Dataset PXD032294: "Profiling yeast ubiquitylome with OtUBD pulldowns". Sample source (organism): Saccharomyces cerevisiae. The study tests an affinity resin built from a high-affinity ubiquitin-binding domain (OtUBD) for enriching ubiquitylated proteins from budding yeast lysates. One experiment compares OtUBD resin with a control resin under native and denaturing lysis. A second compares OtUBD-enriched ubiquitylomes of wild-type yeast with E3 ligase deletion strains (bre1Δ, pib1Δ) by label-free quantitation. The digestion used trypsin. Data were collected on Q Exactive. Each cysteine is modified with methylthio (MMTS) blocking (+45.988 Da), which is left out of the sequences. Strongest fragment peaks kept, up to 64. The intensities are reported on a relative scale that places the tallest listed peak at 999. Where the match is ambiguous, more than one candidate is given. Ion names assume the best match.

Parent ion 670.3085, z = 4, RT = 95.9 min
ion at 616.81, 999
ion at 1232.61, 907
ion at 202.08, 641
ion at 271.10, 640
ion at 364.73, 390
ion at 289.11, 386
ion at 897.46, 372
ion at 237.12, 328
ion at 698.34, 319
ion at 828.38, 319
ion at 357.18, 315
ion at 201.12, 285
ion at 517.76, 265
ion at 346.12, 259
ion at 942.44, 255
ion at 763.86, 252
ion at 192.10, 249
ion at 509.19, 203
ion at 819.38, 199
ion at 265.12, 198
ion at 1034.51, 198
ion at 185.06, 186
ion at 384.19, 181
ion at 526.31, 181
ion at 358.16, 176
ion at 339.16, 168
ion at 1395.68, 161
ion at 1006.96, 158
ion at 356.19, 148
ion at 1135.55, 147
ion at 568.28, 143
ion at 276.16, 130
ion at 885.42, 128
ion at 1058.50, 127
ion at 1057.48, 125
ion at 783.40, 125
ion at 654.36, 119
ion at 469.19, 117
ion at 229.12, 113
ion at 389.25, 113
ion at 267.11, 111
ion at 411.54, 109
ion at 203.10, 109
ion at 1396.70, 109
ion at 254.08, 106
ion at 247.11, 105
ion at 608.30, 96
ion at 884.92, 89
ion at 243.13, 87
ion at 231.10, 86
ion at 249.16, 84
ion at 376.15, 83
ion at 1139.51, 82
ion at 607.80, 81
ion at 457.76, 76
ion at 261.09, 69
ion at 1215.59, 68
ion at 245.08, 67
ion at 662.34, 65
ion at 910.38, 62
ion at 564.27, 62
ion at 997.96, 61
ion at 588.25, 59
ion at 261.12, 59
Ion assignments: 616.81 y10++, 1232.61 y10, 202.08 b2, 271.10 b3-H2O, 289.11 b3, 897.46 y7, 237.12 int. YT-CO, 698.34 y11++, 828.38 y13++, 201.12 int. SI, 517.76 y8++, 346.12 int. TED, 942.44 y15++, 763.86 y12++, 509.19 int. YTED, 819.38 y13-H2O++, 265.12 int. YT, 1034.51 y8, 185.06 b2-NH3, 384.19 b4-H2O, 526.31 y4, 358.16 int. EDI, 1395.68 y11, 1006.96 y16++, 1135.55 y9, 568.28 y9++, 276.16 y2, 885.42 y14++ 13C, 1057.48 y17++, 783.40 y6, 654.36 y5, 229.12 int. DI, 389.25 y3, 411.54 y10+++, 203.10 int. TE-CO, 247.11 int. YT-H2O, 608.30 y10-NH3++, 884.92 y14++, 243.13 int. IE, 231.10 int. TE, 607.80 y10-H2O++, 261.09 int. EM, 1215.59 y10-NH3, 245.08 int. ED, 910.38 b8, 997.96 y16-H2O++, 261.12 a3
Matches:
  SNSIYTEDIEMYPTHNEQHLTR - 0.99
Molecular formula: C114H172N32O41S; Mass error: -1.1 ppm; Matched intensity: 82%; Backbone bonds with an ion: 18 of 21; Organism: Saccharomyces cerevisiae; Precursor neutral mass: 2677.205 Da